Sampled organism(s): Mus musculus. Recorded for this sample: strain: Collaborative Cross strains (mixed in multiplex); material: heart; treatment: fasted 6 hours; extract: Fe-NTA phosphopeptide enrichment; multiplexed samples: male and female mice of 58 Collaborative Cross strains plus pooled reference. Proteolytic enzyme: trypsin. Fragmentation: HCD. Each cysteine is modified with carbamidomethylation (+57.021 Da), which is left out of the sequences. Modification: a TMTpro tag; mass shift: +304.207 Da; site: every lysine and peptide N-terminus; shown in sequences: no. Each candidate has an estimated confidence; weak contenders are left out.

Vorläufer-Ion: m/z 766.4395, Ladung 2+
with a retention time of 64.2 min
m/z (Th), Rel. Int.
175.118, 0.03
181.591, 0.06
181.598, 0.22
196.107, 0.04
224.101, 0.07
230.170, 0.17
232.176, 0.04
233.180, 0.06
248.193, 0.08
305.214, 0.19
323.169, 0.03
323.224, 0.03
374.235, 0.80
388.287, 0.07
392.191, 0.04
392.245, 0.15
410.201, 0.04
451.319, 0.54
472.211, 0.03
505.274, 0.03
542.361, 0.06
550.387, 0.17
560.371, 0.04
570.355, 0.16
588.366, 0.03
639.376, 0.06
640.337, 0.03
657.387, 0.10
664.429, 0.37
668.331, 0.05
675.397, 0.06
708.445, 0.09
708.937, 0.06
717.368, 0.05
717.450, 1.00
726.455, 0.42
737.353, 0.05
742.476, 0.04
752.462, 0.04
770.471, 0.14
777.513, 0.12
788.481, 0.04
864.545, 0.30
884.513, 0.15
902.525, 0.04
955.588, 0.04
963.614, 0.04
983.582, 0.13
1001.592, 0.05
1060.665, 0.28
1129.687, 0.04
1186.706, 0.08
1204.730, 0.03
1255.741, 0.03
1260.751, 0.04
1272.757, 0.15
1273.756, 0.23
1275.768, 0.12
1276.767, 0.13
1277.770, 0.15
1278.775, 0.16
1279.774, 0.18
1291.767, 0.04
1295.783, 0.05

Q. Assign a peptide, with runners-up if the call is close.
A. {"S[+79.9663]PVSINVK": "99%"}

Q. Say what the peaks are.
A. y(1) 451.319, y(2) 550.387, y(3) 664.429, y(4) 777.513, y(5) 864.545, y(6) 963.614, y(7) 1060.665, b(1) 472.211, b(3) 668.331, b(3)-H3PO4 570.355, b(4)-H3PO4 657.387, b(4)-H2O 737.353, b(5)-H3PO4 770.471, b(6)-H3PO4 884.513, b(7)-H3PO4 983.582, a(3) 640.337, precursor-H3PO4²⁺ 717.450, intact tag 305.214

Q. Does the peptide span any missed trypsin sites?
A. Zero.

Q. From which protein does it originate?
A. Cyclin-L1 (Ccnl1, Q52KE7), residues 358 to 365.

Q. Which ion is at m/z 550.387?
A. The ion at m/z 550.387 is y(2), corresponding to the last 2 residues (VK), charge 1+.